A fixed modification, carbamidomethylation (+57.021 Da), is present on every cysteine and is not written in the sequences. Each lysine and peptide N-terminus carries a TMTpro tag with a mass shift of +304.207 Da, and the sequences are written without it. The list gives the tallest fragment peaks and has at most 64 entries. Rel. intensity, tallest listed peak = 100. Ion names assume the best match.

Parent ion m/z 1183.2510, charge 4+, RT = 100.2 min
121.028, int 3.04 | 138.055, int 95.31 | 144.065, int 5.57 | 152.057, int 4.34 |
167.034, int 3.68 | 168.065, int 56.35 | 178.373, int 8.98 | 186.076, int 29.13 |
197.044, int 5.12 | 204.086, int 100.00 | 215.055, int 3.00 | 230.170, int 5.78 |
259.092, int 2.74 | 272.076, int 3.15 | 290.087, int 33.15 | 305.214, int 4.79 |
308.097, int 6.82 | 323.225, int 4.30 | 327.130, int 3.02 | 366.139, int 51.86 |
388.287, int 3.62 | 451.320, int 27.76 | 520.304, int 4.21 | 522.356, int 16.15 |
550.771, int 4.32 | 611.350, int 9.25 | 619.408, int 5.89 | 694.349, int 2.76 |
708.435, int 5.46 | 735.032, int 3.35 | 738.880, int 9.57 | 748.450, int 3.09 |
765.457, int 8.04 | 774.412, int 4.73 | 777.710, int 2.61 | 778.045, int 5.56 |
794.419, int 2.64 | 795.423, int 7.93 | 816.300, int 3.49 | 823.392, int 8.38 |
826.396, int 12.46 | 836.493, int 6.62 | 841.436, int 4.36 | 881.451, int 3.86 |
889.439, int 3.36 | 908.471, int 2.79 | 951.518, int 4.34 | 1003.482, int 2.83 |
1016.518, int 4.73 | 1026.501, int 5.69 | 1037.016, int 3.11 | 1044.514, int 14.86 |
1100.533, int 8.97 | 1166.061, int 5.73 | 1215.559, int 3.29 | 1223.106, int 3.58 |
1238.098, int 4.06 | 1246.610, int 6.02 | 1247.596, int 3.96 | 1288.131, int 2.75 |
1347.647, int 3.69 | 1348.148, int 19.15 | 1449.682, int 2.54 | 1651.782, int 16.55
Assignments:
- ox HexNAc fragment, 138.055
- ox HexNAc fragment, 144.065
- ox HexNAc-2H2O, 168.065
- ox HexNAc-H2O, 186.076
- ox HexNAc, 204.086
- ox NeuGc-H2O, 290.087
- intact tag, 305.214
- ox NeuGc, 308.097
- ox HexHexNAc, 366.139
- y(1), 451.320
- y(2), 522.356
- y(3), 708.435
- y(4), 765.457
- y(12)++, 826.396
- y(5), 836.493
- b(5), 841.436
- y(6), 951.518
- Y0++, 1246.610
- Y1++, 1348.148
- Y2++, 1449.682
- y(12), 1651.782
Best candidate: N[Glycan:HexNAc4Hex5NeuGc2]ATSYPPMCSQDAGWAK via the M+1 peak
Match confidence: very likely, 90%
Chemical formula: C180[13C]14H304N30[15N]4O96S2
Matched intensity: 71%
Bond coverage: 7 of 16
Observed mass: 4728.975 Da (M+1 peak)
Order not shown by the fragments: N1-Y5, P6-Q11

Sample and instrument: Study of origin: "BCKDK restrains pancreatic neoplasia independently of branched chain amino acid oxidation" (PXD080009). Species sampled: Mus musculus. Experimental condition: material: pancreas tissue; extract: phosphopeptide enrichment (Fe-NTA). The proteins underwent trypsin digestion. Note that the data were acquired on Orbitrap Fusion Lumos with HCD fragmentation.